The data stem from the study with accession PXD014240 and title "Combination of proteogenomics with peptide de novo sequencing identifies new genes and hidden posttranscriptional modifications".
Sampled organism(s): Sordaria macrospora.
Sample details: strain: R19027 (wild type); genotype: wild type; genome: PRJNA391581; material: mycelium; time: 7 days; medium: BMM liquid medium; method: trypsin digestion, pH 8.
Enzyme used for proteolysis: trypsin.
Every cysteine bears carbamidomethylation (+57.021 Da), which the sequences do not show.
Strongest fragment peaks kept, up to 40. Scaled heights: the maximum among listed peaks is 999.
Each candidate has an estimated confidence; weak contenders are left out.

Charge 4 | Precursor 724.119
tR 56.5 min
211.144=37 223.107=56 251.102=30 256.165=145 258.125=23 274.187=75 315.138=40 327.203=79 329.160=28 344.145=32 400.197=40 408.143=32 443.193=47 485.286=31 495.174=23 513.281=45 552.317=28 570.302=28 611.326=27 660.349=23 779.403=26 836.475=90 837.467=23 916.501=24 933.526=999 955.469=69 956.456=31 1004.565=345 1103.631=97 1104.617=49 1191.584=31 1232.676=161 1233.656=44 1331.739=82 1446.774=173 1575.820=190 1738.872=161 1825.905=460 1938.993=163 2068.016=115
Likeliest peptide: AAIAWGAGQELSYEDVEVAPPKAHEVR
Assignment confidence: 99%
Modified residues: none
Theoretical neutral mass: 2892.4406 Da
Backbone bonds with an ion: 18 of 26
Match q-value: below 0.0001
Organism: Sordaria macrospora
Measured neutral mass: 2892.447 Da
Assignments:
int(SY-CO)	223.107
int(SY)	251.102
b3+	256.165
int(AW)	258.125
y2+	274.187
b4+	327.203
int(EDV)	344.145
int(YED)	408.143
a5+	485.286
int(SYED)	495.174
b5+	513.281
y10++	552.317
b6+	570.302
y5+	611.326
int(PPKAHE)	660.349
y14-H2O++	779.403
y7+	836.475
y8-NH3+	916.501
y8+	933.526
b10+	955.469
y9+	1004.565
y10+	1103.631
y11+	1232.676
y12+	1331.739
y13+	1446.774
y14+	1575.820
y15+	1738.872
y16+	1825.905
y17+	1938.993
y18+	2068.016